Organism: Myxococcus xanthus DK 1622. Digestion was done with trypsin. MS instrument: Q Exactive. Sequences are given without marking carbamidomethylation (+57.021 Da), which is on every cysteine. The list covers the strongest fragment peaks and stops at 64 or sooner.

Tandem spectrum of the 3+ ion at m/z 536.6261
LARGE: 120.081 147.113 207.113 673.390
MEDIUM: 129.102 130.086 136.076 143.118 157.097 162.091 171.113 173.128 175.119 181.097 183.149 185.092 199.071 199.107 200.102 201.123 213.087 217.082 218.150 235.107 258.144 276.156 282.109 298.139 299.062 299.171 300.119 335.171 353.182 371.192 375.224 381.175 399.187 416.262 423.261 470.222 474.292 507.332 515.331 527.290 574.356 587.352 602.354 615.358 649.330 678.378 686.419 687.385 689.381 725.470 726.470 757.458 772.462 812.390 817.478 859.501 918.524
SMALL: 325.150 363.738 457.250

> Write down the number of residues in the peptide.
Peptide length = 16 residues.

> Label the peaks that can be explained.
m/z 147.113: y1 +K
m/z 218.150: y2 +A
m/z 574.356: y6
m/z 689.381: y7 +D
m/z 817.478: y8 +K
m/z 918.524: y9 +T
m/z 615.358: y12²⁺ +PTI
m/z 687.385: y14²⁺ +GS
m/z 235.107: b2 +SF
m/z 129.102: y1-H2O
m/z 130.086: y1-NH3
m/z 201.123: y2-NH3
m/z 678.378: y14-H2O²⁺
m/z 207.113: a2
m/z 258.144: int GVT
m/z 120.081: imm(F)

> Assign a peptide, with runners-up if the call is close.
1. SFGSPTITKDGVTVAK - very strong

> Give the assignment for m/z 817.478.
m/z 817.478 is y8: the last 8 residues (KDGVTVAK), charge 1+.

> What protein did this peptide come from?
Chaperonin GroEL 2 (groEL2, Q1D2S1), residues 42 to 57 (not unique: other genes encoding it, 1).